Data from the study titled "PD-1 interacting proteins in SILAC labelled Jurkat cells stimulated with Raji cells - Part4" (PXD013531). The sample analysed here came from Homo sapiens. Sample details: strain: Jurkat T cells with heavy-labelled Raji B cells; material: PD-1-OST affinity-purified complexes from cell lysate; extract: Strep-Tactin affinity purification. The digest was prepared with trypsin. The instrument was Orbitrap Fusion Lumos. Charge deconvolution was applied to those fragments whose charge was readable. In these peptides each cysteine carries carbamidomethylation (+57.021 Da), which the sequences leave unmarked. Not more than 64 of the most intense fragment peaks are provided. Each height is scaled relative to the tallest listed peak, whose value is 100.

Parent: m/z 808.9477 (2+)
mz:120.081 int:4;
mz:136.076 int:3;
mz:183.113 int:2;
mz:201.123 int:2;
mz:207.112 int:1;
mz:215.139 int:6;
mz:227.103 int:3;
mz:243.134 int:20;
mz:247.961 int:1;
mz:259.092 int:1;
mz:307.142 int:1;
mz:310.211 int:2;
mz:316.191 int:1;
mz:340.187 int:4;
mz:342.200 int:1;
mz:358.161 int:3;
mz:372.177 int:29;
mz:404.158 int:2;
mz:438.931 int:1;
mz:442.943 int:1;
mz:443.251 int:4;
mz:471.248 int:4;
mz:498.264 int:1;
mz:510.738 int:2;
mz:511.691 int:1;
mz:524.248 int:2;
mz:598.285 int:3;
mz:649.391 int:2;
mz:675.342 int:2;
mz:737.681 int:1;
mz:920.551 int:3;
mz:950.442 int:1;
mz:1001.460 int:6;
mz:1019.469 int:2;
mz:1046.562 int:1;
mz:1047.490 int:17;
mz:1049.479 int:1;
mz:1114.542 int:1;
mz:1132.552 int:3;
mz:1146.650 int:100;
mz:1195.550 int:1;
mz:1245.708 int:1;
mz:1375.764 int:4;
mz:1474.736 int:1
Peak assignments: y10 = 1146.65, b2 = 243.13, b3 = 358.16, b4 = 471.25, a2 = 215.14, a4 = 443.25, internal SI-18 = 183.11, internal SI = 201.12, internal DIL = 342.20
Top candidate: LEDILESINSIKSR - 55%